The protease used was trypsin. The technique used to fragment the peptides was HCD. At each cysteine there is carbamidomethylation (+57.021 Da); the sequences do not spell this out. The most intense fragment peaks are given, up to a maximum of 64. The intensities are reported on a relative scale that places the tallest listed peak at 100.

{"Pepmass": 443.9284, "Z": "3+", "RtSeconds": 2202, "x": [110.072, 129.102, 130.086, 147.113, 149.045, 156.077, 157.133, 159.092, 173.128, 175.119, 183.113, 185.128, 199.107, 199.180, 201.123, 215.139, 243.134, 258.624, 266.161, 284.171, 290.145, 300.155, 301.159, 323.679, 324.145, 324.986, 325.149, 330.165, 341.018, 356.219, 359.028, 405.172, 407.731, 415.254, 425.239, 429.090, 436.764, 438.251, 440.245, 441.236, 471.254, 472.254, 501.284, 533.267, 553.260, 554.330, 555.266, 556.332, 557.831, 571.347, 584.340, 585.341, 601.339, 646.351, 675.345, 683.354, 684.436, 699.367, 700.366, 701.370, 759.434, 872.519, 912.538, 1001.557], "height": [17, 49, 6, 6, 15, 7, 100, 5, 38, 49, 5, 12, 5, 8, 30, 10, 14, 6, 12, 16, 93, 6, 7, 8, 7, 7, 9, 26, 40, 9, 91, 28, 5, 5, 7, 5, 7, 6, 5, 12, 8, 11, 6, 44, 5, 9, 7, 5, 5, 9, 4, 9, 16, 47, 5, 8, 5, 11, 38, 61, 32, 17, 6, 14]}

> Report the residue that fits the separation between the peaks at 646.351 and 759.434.
The residue mass of leucine or isoleucine (L/I) is 113.084, which matches the gap of 113.083.

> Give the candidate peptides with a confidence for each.
KSLEILLKDDR
How sure: high, 99%

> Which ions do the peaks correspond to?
{"y1": 175.119, "y2": 290.145, "y3": 405.172, "y4": 533.267, "y5": 646.351, "y5++": 323.679, "y6": 759.434, "y7": 872.519, "y7++": 436.764, "y8": 1001.557, "y8++": 501.284, "y9++": 557.831, "y10++": 601.339, "b5": 571.347, "y4-NH3++": 258.624, "b2-NH3": 199.107, "b4-H2O": 440.245, "b4-NH3": 441.236, "prec-NH3+++": 438.251, "int. SLE": 330.165, "int. LEI": 356.219}